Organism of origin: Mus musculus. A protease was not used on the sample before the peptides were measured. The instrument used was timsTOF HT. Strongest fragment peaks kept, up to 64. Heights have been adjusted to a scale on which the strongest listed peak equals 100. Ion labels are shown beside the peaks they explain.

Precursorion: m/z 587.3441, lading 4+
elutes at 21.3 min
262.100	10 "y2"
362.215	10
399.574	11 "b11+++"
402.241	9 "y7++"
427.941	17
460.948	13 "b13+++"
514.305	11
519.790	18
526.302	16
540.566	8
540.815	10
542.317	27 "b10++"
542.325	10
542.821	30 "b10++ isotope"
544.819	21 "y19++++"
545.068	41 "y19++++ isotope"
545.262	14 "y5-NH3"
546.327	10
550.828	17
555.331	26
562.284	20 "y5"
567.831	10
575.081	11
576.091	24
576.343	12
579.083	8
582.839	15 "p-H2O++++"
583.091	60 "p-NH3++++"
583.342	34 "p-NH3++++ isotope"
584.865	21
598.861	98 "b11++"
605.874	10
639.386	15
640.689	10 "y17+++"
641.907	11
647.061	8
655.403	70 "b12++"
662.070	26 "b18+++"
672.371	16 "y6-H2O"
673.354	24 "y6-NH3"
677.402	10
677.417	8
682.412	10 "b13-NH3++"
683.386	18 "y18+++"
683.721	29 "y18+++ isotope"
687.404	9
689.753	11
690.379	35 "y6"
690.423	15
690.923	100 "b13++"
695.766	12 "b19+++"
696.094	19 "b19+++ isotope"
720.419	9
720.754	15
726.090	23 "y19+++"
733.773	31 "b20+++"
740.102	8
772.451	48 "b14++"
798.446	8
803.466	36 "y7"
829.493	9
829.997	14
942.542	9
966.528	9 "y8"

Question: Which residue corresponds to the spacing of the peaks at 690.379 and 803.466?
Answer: Here the gap is 113.087, a match for leucine or isoleucine (L/I) with its residue mass of 113.084.

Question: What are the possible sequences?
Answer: GIKKKGERADLIAYLKKATNE (near certain)